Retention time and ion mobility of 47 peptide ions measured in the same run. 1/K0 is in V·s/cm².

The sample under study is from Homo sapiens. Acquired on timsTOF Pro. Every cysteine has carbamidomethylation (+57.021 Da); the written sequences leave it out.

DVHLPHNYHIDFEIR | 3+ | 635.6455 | 58.2 min | 0.913
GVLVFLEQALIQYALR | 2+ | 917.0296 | 112.9 min | 1.149
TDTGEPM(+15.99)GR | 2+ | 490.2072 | 1.6 min | 0.795
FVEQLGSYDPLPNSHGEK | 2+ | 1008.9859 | 55.8 min | 1.194
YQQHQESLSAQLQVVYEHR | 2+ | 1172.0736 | 48.8 min | 1.262
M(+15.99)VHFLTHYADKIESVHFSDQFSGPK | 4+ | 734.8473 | 60.2 min | 0.980
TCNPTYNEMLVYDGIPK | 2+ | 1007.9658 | 68.7 min | 1.191
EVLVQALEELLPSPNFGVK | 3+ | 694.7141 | 108.0 min | 0.941
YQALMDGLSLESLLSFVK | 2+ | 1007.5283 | 110.3 min | 1.199
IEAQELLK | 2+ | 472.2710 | 73.7 min | 0.821
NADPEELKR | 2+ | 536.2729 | 17.0 min | 0.869
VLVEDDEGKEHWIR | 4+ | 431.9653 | 40.0 min | 0.775
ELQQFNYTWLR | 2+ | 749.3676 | 71.1 min | 1.027
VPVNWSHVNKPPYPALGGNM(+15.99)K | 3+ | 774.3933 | 49.0 min | 0.969
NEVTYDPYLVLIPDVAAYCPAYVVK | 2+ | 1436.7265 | 104.3 min | 1.326
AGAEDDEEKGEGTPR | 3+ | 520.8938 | 15.1 min | 0.833
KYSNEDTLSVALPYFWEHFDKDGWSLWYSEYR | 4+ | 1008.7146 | 102.4 min | 1.120
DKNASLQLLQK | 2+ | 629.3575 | 37.5 min | 0.935
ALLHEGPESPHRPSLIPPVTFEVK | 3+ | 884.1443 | 62.0 min | 1.045
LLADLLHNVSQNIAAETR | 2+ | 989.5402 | 83.2 min | 1.233
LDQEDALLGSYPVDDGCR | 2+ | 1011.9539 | 63.9 min | 1.196
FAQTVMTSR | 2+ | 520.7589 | 30.4 min | 0.857
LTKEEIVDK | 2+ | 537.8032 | 21.4 min | 0.878
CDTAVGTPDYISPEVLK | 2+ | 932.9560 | 64.9 min | 1.138
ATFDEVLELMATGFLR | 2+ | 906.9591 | 111.9 min | 1.117
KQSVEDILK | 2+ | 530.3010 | 32.5 min | 0.886
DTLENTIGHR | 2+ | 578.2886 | 29.6 min | 0.907
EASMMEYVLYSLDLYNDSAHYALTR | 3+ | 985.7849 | 107.0 min | 1.099
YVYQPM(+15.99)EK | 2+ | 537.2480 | 24.4 min | 0.882
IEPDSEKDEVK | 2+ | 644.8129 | 19.5 min | 0.954
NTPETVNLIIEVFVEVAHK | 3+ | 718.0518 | 108.3 min | 0.947
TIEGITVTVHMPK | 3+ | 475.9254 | 54.5 min | 0.832
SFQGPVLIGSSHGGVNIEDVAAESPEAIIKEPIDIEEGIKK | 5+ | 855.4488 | 88.5 min | 1.111
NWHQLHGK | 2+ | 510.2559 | 1.4 min | 0.842
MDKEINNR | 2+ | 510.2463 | 0.9 min | 0.850
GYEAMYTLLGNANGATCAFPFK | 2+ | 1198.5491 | 93.5 min | 1.292
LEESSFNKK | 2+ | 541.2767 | 15.7 min | 0.887
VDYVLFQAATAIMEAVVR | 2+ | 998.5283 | 114.5 min | 1.205
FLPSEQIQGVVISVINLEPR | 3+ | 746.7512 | 104.8 min | 1.020
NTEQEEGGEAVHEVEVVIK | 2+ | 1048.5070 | 56.5 min | 1.259
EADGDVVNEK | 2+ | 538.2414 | 18.8 min | 0.870
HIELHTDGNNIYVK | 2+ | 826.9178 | 37.8 min | 1.095
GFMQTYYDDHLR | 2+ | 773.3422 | 49.3 min | 1.062
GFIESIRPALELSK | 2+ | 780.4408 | 67.4 min | 1.087
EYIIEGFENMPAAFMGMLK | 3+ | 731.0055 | 108.1 min | 1.000
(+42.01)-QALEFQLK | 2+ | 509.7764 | 58.1 min | 0.845
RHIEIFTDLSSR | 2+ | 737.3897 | 42.4 min | 1.022